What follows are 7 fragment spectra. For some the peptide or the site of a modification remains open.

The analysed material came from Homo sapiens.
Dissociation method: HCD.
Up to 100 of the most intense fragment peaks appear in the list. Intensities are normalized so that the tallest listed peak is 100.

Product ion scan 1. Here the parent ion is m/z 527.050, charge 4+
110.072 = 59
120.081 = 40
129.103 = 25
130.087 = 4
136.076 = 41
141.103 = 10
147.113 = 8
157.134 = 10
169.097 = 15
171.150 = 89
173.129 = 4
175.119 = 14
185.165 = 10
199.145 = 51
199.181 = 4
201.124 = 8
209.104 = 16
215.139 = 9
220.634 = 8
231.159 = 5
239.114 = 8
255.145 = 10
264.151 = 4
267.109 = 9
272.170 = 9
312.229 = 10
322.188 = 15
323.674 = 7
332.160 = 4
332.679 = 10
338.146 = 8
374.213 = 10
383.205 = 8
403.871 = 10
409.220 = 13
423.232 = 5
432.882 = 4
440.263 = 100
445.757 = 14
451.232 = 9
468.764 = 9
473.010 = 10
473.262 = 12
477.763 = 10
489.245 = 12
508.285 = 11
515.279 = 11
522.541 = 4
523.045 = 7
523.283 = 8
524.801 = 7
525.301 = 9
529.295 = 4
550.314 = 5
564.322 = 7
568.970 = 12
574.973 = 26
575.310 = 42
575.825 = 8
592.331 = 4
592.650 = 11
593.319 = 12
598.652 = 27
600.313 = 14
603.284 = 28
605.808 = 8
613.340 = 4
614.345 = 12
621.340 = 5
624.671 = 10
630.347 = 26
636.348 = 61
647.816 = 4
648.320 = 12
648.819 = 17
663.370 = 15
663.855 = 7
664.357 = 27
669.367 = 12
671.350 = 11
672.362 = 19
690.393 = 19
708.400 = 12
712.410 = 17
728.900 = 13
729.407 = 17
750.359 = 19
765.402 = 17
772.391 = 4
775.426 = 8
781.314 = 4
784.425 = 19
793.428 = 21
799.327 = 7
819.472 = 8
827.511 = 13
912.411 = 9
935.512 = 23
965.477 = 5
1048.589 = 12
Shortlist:
1) VVLAHEIGHTLGLTHSPAPR, 99%
Order not shown by the fragments: H9-T10, P17-A18
Fragment assignments: 110.072 imm. H, 141.103 int. PA-CO, 169.097 int. PA, 171.150 a2, 175.119 y1, 199.145 b2, 209.104 int. AH, 215.139 int. TL, 220.634 y4²⁺, 239.114 int. HT, 255.145 y2-NH3, 264.151 y5²⁺, 267.109 int. HE, 272.170 y2, 312.229 b3, 322.188 int. LAH, 323.674 y6-H2O²⁺, 332.679 y6²⁺, 338.146 int. AHE, 383.205 y7²⁺, 409.220 int. IGHT, 423.232 y4-NH3, 440.263 y4, 451.232 int. LAHE, 522.541 p-H2O⁴⁺, 524.801 y10²⁺, 525.301 y10²⁺ iso1, 529.295 b10²⁺, 574.973 y16³⁺, 575.310 y16³⁺ iso1, 598.652 y17³⁺, 614.345 b12²⁺, 636.348 y18³⁺, 663.855 y13-NH3²⁺, 664.357 y6, 669.367 y19³⁺, 672.362 y13²⁺, 712.410 b14-H2O²⁺, 728.900 y14²⁺, 729.407 y14²⁺ iso1, 765.402 y7, 784.425 y15-H2O²⁺, 793.428 y15²⁺, 819.472 b8, 935.512 y9, 1048.589 y10

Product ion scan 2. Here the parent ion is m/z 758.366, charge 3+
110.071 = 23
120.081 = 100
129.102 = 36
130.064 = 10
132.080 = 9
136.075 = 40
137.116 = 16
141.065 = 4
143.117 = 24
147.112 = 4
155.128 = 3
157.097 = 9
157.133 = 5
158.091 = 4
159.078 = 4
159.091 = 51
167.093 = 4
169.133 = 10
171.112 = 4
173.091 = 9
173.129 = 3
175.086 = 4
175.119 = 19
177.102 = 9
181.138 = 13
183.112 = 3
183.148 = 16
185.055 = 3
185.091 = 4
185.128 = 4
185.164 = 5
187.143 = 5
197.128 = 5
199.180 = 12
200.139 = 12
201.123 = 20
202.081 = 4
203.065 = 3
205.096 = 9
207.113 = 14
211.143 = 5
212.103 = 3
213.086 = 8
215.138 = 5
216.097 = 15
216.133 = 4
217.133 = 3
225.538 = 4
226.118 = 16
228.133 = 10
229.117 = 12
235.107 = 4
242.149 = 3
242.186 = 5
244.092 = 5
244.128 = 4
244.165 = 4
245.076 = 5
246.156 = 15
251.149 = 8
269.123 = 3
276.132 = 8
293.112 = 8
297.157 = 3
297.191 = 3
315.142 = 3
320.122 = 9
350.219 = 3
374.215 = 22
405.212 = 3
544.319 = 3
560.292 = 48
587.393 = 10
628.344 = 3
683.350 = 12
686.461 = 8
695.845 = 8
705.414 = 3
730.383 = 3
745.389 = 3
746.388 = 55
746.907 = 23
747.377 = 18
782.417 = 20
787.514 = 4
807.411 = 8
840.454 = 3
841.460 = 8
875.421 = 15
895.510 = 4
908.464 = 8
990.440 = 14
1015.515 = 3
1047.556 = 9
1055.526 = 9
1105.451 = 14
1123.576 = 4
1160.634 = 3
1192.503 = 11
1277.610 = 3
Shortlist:
1) FGDILHVINASDDEWWQAR picked at isotope +1, 90%
Order not shown by the fragments: F1-G2, I4-H6, N9-A10, S11-D12, E14-W15
Fragment assignments: 110.071 imm. H, 120.081 imm. F, 158.091 y1-NH3, 159.091 imm. W, 175.119 y1, 177.102 a2, 205.096 b2, 246.156 y2, 320.122 b3, 350.219 int. LHV, 374.215 y3, 560.292 y4, 683.350 b6, 782.417 b7, 875.421 y6, 895.510 b8, 990.440 y7, 1192.503 y9

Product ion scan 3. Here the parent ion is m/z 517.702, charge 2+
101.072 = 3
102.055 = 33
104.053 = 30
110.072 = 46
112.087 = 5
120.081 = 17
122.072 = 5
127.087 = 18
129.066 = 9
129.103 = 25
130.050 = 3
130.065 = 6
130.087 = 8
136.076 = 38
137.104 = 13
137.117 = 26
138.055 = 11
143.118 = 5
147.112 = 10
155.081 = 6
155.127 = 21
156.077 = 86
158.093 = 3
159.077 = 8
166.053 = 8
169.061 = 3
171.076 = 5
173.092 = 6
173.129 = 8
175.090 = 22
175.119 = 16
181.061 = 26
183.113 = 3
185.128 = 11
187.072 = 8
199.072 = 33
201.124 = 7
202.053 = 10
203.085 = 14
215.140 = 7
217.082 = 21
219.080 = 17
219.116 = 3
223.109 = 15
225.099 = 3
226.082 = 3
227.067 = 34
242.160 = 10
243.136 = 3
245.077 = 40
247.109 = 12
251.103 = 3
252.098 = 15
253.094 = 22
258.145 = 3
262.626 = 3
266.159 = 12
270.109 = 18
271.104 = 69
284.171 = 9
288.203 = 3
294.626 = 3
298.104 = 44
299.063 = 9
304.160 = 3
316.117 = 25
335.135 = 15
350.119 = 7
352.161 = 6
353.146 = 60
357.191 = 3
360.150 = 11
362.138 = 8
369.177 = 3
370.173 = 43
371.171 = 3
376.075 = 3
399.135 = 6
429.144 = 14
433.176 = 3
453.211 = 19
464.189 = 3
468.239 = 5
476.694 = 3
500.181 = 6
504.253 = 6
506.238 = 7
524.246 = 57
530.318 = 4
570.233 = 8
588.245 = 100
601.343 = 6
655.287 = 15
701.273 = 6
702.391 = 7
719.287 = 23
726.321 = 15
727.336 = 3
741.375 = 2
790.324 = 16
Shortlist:
1) EDAMAM[+15.9949]VDH, 99%
Order not shown by the fragments: E1-D2, A5-M6
Fragment assignments: 102.055 a1, 104.053 imm. M, 110.072 imm. H, 156.077 y1, 159.077 int. DA-CO, 175.090 int. AM-CO, 187.072 int. DA, 203.085 int. AM, 217.082 a2, 219.080 int. AM[+15.9949], 227.067 b2-H2O, 245.077 b2, 253.094 y2-H2O, 262.626 y5-CH4SO²⁺, 271.104 y2, 294.626 y5²⁺, 298.104 b3-H2O, 316.117 b3, 350.119 int. MAM[+15.9949], 352.161 y3-H2O, 360.150 y6²⁺, 362.138 int. M[+15.9949]VD, 370.173 y3, 429.144 b4-H2O, 433.176 int. AM[+15.9949]VD, 453.211 y4-CH4SO, 500.181 b5-H2O, 524.246 y5-CH4SO, 570.233 y5-H2O, 588.245 y5, 655.287 y6-CH4SO, 701.273 y6-H2O, 719.287 y6, 726.321 y7-CH4SO, 790.324 y7

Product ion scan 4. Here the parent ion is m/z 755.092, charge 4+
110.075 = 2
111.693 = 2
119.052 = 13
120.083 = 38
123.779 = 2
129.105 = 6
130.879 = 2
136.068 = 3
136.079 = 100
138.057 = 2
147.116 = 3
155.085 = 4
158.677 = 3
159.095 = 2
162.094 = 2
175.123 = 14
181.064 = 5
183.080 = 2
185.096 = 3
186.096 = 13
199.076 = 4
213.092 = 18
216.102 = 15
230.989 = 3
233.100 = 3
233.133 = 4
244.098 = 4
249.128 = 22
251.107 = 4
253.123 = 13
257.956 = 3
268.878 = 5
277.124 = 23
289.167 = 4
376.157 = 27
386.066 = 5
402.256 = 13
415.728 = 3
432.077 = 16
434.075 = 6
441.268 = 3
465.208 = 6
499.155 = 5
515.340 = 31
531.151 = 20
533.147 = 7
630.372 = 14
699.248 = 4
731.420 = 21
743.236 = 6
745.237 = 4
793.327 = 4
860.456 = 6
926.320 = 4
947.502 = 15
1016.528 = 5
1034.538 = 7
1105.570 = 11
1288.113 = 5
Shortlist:
1) GSQNIAEASSYAGEGYGAAQASSETDLLNR, 60%
Fragment assignments: 136.079 imm. Y, 289.167 y2, 515.340 y4, 860.456 y7, 1105.570 y10

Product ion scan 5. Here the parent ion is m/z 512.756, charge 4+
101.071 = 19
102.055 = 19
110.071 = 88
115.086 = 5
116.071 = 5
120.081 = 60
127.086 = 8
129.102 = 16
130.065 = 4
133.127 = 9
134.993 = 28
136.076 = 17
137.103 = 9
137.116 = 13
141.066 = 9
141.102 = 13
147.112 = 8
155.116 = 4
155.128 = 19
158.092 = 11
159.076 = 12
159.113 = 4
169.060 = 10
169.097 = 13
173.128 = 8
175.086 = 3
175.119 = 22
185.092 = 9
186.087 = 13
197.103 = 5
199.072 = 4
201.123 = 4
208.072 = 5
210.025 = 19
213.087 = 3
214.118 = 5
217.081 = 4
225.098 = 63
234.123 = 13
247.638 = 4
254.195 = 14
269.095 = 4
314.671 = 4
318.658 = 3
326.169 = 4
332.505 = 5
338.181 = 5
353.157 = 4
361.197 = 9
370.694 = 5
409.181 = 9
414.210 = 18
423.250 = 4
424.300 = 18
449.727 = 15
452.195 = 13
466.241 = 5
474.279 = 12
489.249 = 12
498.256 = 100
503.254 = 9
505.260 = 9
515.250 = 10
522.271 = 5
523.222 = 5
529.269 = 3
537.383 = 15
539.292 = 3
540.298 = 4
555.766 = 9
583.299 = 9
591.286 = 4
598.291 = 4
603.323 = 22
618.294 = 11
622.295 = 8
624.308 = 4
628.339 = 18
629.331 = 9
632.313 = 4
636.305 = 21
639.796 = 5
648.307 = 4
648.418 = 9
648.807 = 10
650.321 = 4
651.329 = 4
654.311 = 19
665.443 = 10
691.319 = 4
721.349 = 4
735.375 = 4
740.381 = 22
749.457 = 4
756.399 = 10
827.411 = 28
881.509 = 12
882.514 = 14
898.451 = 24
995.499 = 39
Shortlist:
1) ISHQTSVNADPASHEIWR, 99%
Order not shown by the fragments: I1-S2, T5-S6
Fragment assignments: 101.071 imm. Q, 102.055 imm. E, 110.071 imm. H, 141.066 int. AS-H2O, 141.102 int. PA-CO, 158.092 y1-NH3, 159.076 int. AS, 169.097 int. PA, 173.128 a2, 175.119 y1, 185.092 int. DP-CO, 186.087 int. NA, 197.103 int. SH-CO, 201.123 b2, 213.087 int. DP, 214.118 int. VN, 225.098 int. SH, 318.658 b6-H2O²⁺, 332.505 y8³⁺, 338.181 b3, 353.157 int. SHQ, 361.197 y2, 370.694 y5²⁺, 414.210 y6²⁺, 449.727 y7²⁺, 466.241 b4, 474.279 y3, 489.249 y8-H2O²⁺, 498.256 y8²⁺, 555.766 y9²⁺, 591.286 y10²⁺, 603.323 y4, 636.305 b6-H2O, 639.796 y11-NH3²⁺, 648.307 y11²⁺, 654.311 b6, 735.375 b7-H2O, 740.381 y5, 827.411 y6, 898.451 y7, 995.499 y8

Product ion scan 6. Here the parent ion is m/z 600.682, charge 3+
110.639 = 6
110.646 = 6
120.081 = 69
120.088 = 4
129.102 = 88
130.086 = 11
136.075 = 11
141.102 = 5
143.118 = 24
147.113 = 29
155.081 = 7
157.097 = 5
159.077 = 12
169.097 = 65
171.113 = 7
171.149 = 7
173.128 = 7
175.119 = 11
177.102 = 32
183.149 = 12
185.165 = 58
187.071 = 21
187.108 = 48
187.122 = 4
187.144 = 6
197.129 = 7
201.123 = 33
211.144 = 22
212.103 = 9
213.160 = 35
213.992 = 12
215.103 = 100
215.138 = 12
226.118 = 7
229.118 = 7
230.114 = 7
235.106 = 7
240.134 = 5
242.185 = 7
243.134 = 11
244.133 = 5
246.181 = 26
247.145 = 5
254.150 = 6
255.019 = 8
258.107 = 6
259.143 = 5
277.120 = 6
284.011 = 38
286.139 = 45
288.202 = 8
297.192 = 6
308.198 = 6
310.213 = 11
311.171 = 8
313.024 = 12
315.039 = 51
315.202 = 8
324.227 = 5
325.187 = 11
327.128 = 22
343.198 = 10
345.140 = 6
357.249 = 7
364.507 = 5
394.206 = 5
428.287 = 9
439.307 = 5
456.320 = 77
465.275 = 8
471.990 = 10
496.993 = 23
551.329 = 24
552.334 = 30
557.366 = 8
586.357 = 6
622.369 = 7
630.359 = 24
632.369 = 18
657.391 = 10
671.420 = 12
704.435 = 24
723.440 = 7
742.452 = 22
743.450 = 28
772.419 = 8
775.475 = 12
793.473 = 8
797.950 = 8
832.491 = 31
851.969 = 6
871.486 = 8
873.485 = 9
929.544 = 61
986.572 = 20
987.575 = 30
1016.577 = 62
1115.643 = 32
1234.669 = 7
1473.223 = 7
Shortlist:
1) NNKISKVSPGAFTPLVK, 99%
Order not shown by the fragments: N1-S5, P14-L15
Fragment assignments: 120.081 imm. F, 129.102 y1-H2O, 130.086 y1-NH3, 147.113 y1, 226.118 int. PGA, 246.181 y2, 297.192 int. SKV-H2O, 310.213 int. PLV, 315.202 int. SKV, 343.198 b6²⁺, 428.287 int. ISKV, 456.320 y4, 465.275 y9²⁺, 557.366 y5, 622.369 y12²⁺, 704.435 y6, 775.475 y7, 832.491 y8, 929.544 y9, 1016.577 y10, 1115.643 y11

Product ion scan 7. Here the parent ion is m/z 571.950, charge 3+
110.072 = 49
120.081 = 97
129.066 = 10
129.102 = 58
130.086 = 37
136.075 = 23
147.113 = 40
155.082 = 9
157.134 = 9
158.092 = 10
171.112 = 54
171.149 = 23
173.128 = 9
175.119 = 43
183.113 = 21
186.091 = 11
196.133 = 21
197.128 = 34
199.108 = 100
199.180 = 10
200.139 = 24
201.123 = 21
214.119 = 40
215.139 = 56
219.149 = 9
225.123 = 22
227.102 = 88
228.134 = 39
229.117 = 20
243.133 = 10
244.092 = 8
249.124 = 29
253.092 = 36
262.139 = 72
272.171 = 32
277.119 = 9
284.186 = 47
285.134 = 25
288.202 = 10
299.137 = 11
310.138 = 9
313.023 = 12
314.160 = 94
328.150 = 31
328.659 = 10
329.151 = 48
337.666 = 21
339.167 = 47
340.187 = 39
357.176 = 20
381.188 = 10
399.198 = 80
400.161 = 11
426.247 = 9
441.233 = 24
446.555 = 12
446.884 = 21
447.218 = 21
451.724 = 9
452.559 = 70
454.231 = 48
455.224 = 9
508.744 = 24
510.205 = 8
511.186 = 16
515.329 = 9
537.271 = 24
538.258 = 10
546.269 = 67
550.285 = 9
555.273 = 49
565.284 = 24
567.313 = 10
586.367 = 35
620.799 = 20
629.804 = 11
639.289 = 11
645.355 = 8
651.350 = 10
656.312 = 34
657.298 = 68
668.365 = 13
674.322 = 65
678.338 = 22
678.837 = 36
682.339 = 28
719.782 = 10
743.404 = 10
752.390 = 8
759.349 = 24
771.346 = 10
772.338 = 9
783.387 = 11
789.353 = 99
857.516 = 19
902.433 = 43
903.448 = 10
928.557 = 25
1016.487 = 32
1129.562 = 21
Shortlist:
1) [+42.0106]-SKTPELNLDQFHDK, 99%
Order not shown by the fragments: S1-T3
Fragment assignments: 110.072 imm. H, 120.081 imm. F, 129.102 y1-H2O, 130.086 y1-NH3, 147.113 y1, 262.139 y2, 310.138 int. TPE-H2O, 328.150 int. TPE, 328.659 y5-H2O²⁺, 329.151 y5-NH3²⁺, 337.666 y5²⁺, 339.167 int. ELN-H2O, 340.187 int. PEL, 357.176 int. ELN, 381.188 y3-H2O, 399.198 y3, 400.161 int. FHD, 441.233 int. TPEL, 451.724 y7²⁺, 452.559 y11³⁺, 454.231 int. PELN, 508.744 y8²⁺, 546.269 y4, 565.284 y9²⁺, 567.313 int. PELNL, 620.799 y10-H2O²⁺, 629.804 y10²⁺, 656.312 y5-H2O, 657.298 y5-NH3, 674.322 y5, 678.338 y11²⁺, 678.837 y11²⁺ iso1, 682.339 int. PELNLD, 771.346 y6-H2O, 772.338 y6-NH3, 789.353 y6, 902.433 y7, 1016.487 y8, 1129.562 y9